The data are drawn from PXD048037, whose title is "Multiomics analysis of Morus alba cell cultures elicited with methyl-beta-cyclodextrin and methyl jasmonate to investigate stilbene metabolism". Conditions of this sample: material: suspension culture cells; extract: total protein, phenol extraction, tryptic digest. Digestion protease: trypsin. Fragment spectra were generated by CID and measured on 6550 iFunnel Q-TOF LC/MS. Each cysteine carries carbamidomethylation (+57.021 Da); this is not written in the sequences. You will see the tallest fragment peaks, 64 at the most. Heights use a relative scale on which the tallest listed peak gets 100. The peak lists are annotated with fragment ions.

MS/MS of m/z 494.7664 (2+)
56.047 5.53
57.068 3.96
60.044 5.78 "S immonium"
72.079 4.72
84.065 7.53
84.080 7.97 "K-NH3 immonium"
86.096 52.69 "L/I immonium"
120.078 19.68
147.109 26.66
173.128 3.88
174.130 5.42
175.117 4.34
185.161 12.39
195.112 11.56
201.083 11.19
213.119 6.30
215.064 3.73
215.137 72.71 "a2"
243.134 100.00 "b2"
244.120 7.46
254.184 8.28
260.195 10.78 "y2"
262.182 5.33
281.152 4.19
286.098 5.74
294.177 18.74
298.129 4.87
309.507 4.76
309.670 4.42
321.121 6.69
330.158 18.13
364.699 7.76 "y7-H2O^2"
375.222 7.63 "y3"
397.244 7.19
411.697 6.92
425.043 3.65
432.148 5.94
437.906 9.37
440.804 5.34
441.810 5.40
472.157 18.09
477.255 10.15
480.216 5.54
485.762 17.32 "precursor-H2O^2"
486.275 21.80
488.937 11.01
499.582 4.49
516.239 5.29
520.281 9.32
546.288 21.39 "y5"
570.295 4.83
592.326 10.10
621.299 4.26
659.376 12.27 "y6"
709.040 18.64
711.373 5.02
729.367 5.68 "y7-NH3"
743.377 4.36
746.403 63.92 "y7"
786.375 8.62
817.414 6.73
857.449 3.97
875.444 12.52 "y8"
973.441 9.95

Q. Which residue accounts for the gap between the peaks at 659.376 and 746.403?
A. A gap of 87.027 fits serine (S), residue mass 87.032.

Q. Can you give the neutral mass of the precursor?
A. Result 987.518 Da; calc: (m/z − 1.00728) × 2.

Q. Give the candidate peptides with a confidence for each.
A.
* LESIGNDLK (confidence 90%)

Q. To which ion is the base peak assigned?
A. The peak at m/z 243.134 belongs to b2, i.e. the first 2 residues (LE), charge 1+.

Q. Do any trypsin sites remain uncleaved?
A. Zero missed sites.

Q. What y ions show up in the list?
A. y2, y3, y5, y6, y7 and y8.